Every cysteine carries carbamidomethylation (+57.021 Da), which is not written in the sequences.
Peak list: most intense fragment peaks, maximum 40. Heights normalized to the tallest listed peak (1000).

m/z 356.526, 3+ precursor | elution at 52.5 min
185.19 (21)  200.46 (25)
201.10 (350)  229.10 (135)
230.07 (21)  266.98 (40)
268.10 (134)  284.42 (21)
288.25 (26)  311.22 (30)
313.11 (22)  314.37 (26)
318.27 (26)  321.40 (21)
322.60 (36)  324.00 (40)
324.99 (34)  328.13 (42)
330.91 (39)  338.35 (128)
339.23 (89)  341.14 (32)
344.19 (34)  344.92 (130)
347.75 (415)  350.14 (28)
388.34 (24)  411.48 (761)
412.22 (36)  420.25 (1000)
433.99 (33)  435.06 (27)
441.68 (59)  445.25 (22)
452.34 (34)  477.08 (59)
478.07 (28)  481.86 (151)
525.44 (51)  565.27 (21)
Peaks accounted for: {"y1": 185.19, "y3": 411.48, "y7^2+": 420.25, "b2": 229.10, "a2": 201.10}
Rank 1: LDVITDEPR(+10) - more likely than not
Observed mass: 1066.556 Da

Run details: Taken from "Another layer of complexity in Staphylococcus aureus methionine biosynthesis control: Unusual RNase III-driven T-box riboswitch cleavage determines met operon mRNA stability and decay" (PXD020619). The sample was obtained from Staphylococcus aureus subsp. aureus str. Newman. The protease used was trypsin. Fragmented by CID. Fragment tolerance: 0.5 m/z.